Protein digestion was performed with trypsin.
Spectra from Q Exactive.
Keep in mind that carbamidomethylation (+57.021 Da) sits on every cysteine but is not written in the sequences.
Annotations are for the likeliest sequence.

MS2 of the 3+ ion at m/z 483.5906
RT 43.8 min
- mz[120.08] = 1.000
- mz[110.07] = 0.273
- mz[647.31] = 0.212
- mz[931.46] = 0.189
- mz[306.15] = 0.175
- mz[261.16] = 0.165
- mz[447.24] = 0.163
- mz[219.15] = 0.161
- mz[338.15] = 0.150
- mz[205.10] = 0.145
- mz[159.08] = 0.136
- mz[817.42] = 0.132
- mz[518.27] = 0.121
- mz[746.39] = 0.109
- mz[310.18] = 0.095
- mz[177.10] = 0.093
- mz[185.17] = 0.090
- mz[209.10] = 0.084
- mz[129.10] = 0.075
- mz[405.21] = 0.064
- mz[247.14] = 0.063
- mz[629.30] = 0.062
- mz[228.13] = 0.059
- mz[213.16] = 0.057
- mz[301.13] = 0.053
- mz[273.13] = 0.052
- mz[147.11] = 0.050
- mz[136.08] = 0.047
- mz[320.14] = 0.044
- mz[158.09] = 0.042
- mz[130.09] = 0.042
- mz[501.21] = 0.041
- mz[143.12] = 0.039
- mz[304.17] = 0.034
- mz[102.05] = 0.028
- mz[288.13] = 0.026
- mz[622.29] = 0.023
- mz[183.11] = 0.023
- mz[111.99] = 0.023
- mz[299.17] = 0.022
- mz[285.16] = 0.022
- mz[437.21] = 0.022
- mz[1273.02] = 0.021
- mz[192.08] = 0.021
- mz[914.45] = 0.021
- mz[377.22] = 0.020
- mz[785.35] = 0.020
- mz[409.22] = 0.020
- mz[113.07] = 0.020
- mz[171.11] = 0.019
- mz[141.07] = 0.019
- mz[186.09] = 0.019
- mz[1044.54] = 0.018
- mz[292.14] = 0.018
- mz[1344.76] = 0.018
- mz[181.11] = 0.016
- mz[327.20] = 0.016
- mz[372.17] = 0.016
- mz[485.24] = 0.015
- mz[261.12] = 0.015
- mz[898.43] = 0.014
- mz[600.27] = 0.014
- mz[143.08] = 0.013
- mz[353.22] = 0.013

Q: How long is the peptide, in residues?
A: A total of 13 residues.

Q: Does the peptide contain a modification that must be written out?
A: None.

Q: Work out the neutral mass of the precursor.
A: 1447.750 Da, where the mass equals 3 times (m/z − 1.00728).

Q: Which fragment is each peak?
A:
F immonium 120.08
H immonium 110.07
y5 647.31
y8 931.46
b3 306.15
y3 447.24
internal-FV-CO 219.15
internal-EAH 338.15
internal-GF 205.10
b2 159.08
y7 817.42
y4 518.27
y6 746.39
y2 310.18
internal-GF-CO 177.10
internal-VI-CO 185.17
internal-AH 209.10
y1-H2O 129.10
b4 405.21
internal-FV 247.14
y5-H2O 629.30
internal-IN 228.13
internal-VI 213.16
internal-HY 301.13
internal-HY-CO 273.13
y1 147.11
Y immonium 136.08
internal-EAH-H2O 320.14
internal-NA-CO 158.09
y1-NH3 130.09
internal-EAHY 501.21
internal-AV-CO 143.12
internal-GFV 304.17
E immonium 102.05
b3-H2O 288.13
internal-INA 299.17
internal-NAV 285.16
internal-VEAH 437.21
a4 377.22
internal-AV 171.11
b2-H2O 141.07
internal-NA 186.09
y9 1044.54
internal-AH-CO 181.11
internal-VIN 327.20
internal-AHY 372.17

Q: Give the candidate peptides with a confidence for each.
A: TGFVINAVEAHYK
Posterior probability: 0.99

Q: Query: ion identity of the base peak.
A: You are looking at F immonium at m/z 120.08, which corresponds to the immonium ion of phenylalanine.